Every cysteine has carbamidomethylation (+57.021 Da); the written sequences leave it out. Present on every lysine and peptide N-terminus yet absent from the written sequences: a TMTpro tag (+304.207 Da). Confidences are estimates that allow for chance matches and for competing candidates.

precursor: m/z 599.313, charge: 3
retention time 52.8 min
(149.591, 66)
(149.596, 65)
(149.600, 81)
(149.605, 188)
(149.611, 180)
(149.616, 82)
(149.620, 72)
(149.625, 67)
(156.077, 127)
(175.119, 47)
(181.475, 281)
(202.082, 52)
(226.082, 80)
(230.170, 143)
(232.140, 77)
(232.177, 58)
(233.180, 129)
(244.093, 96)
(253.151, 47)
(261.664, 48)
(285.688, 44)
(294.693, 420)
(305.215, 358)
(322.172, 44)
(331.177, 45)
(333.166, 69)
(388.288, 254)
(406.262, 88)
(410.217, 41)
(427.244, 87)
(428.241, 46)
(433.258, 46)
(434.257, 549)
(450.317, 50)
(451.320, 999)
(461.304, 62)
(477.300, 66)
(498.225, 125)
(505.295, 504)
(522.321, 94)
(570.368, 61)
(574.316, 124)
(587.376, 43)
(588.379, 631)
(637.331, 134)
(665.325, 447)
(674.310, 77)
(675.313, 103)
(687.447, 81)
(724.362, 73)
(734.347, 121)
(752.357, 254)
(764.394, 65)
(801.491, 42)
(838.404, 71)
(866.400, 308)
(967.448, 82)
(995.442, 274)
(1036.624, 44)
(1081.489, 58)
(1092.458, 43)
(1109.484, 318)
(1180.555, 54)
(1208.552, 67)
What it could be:
1. EACSNENVHK: 99%
Chemical formula: C62[13C]14H124N18[15N]4O25S
Monoisotopic mass: 1794.9180 Da
Bond coverage: 9 of 9
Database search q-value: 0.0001
Observed mass: 1794.917 Da
Fragment matches: 202.08 int(SN) | 226.08 int(NE-H2O) | 244.09 int(NE) | 294.69 y(2)++ | 305.22 tag ion | 406.26 a(1) | 434.26 b(1) | 451.32 y(1) | 477.30 a(2) | 505.30 b(2) | 570.37 y(2)-H2O | 588.38 y(2) | 637.33 a(3) | 665.33 b(3) | 687.45 y(3) | 724.36 a(4) | 734.35 b(4)-H2O | 752.36 b(4) | 801.49 y(4) | 838.40 a(5) | 866.40 b(5) | 967.45 a(6) | 995.44 b(6) | 1081.49 a(7) | 1092.46 b(7)-NH3 | 1109.48 b(7) | 1180.56 a(8) | 1208.55 b(8)

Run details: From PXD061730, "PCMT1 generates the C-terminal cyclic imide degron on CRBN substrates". Organisms in this study: Homo sapiens and Mus musculus. Enzymatic digestion was performed using trypsin. Acquired on Orbitrap Eclipse with HCD.